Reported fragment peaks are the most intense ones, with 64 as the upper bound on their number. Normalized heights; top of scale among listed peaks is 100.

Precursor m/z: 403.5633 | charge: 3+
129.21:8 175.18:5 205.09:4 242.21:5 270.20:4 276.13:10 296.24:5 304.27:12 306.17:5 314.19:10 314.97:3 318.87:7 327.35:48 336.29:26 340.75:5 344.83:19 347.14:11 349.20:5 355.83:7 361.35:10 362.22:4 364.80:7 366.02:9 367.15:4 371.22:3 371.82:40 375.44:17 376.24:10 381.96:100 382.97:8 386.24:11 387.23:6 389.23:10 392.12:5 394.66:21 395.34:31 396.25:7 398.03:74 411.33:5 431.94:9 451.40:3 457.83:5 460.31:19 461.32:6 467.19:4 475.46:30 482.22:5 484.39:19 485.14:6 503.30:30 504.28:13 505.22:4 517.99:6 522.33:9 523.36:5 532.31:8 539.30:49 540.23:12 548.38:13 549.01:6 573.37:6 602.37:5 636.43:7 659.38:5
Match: LKEQHLLGDR [high, 99%]
PTMs: none
Theoretical neutral mass: 1207.6673 Da
Explained intensity: 22%
Order not fixed by the main ion series: G8-D9
Identified fragments:
175.18,y1
242.21,b2
318.87,b5^2
347.14,y3
355.83,y6^2
366.02,y9^3 or b6-H2O^2
371.22,b3
375.44,b6^2
431.94,b7^2
460.31,y4 or b8^2
484.39,y8^2
539.30,y9-H2O^2
548.38,y9^2
573.37,y5
636.43,b5

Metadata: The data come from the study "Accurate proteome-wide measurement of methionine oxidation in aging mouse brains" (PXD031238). Taxonomy: Mus musculus. The sample: strain: C57BL/6; material: brain cortex. Digestion was done with trypsin. Instrument: Orbitrap Fusion Lumos (fragmentation by CID). Low-resolution MS/MS; allow 0.5 m/z on fragment masses.